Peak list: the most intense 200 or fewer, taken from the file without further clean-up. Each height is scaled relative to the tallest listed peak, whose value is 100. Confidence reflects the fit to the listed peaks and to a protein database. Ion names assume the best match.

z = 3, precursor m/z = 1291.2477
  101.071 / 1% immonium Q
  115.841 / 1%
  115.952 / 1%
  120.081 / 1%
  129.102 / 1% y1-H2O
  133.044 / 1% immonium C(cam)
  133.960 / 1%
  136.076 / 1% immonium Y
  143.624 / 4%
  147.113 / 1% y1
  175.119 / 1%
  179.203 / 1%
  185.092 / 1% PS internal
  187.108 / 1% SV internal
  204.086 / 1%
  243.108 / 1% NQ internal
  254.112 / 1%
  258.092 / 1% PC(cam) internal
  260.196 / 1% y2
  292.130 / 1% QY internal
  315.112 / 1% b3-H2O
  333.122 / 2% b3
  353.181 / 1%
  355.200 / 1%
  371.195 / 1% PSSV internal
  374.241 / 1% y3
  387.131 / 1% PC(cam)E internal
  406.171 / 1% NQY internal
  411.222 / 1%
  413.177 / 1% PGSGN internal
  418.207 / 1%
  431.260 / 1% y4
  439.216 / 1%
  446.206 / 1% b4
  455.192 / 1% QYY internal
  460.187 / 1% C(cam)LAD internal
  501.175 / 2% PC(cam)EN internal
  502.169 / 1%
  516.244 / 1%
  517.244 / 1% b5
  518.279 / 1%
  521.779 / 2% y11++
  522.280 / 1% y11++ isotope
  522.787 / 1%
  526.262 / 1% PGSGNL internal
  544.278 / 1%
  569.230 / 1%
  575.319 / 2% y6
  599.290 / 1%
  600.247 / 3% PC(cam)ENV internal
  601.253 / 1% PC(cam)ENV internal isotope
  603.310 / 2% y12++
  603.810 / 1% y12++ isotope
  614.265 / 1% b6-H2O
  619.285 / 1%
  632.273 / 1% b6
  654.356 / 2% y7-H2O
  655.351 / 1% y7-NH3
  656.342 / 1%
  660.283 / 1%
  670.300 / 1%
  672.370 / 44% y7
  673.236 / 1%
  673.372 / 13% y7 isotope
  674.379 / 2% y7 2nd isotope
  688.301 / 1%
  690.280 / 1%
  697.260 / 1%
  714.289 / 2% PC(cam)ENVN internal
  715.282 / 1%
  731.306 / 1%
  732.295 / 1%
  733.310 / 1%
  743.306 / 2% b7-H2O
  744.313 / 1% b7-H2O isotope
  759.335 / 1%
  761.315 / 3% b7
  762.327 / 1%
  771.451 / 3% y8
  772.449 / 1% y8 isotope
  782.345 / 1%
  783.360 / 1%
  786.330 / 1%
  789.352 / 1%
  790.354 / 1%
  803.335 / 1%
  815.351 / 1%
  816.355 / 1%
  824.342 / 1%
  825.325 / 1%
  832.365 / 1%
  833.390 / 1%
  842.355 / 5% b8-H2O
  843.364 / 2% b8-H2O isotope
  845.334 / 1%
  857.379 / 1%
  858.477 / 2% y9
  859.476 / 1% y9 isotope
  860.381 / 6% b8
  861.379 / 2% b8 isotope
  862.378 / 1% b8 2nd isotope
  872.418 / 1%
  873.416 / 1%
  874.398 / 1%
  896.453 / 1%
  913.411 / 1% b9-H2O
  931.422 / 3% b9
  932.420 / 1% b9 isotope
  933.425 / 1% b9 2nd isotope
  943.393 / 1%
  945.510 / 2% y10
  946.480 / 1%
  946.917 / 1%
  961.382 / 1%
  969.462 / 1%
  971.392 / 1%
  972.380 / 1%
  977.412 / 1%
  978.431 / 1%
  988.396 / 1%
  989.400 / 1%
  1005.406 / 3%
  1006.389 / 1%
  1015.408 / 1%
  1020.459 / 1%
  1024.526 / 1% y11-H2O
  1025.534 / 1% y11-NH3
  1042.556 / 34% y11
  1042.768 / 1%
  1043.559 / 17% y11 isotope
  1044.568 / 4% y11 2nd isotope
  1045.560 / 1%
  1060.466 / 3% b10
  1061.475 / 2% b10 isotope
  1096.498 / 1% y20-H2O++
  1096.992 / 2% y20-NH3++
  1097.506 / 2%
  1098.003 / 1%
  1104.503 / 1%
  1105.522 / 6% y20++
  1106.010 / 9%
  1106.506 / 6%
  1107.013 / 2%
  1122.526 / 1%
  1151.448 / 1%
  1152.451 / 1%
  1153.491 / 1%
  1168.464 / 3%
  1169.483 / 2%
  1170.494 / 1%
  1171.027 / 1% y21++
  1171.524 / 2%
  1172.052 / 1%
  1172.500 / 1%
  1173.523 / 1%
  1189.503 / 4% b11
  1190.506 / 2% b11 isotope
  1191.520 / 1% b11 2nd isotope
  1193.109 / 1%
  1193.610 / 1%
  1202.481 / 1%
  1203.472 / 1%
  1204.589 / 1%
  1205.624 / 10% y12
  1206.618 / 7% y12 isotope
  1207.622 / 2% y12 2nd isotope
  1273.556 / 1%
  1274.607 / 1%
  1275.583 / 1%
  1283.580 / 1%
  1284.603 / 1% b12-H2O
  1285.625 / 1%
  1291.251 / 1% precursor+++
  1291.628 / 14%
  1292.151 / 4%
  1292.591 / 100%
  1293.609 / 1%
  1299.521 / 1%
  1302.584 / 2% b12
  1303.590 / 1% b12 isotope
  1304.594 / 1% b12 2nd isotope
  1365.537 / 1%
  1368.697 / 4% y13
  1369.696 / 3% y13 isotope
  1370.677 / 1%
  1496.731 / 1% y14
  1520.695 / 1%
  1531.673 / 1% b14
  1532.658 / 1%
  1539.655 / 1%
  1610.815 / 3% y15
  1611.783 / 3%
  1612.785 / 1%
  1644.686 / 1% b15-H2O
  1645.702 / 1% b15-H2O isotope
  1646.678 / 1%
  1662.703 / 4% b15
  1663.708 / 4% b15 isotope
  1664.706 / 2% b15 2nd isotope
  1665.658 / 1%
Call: ATC(cam)LADEVAEEIDNMPC(cam)ENVNQYYPSSVPGSGNLK (prob. 0.99)
Modified residues: carbamidomethylation on C3 and carbamidomethylation on C17
Molecular formula: C162H251N43O61S3
Calculated monoisotopic mass: 3870.7023 Da
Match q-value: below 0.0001
Measured neutral mass: 3870.721 Da
Residues the ladder does not order: A1-C3, D13-N14, P16-V20, G30-S31

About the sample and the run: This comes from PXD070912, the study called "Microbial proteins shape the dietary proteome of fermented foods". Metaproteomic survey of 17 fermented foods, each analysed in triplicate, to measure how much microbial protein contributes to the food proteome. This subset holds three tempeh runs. Recorded for this sample: material: tempeh; extract: SDS lysate, S-Trap tryptic peptides. Peptides were generated by digestion with trypsin. Which instrument and fragmentation? Orbitrap Exploris 480 and HCD.